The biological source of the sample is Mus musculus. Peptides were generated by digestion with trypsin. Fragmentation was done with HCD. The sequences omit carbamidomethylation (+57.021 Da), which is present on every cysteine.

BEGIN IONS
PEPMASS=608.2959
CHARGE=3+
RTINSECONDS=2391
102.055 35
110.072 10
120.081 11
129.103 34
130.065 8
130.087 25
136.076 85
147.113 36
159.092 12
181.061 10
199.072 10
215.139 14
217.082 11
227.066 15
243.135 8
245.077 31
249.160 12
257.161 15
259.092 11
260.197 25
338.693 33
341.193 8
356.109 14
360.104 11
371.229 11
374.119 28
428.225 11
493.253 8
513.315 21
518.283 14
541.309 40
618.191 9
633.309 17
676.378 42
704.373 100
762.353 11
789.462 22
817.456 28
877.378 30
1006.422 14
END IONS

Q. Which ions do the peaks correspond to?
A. 102.055 imm. E, 129.103 y1-H2O, 130.087 y1-NH3, 136.076 imm. Y, 147.113 y1, 215.139 int LE-CO, 217.082 int ED-CO, 227.066 int ED-H2O, 243.135 int LE, 245.077 int ED, 259.092 int EE, 260.197 y2, 341.193 b3, 356.109 int EDE-H2O, 360.104 int DED, 371.229 y3-H2O, 374.119 int EDE, 428.225 b4, 513.315 a5, 518.283 y4, 541.309 b5, 633.309 y5, 676.378 a6, 704.373 b6, 762.353 y6, 789.462 a7, 817.456 b7, 877.378 y7, 1006.422 y8

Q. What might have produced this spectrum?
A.
  SPRSLYLEDEDEEIK (almost certain, 99%)

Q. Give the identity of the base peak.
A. Peak m/z 704.373 -> b6: the first 6 residues (SPRSLY), charge 1+.

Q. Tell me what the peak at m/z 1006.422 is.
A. Peak at m/z 1006.422, assigned y8: the last 8 residues (EDEDEEIK), charge 1+.

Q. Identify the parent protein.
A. Mitotic interactor and substrate of PLK1 (Misp, Q9D279), residues 77 to 91.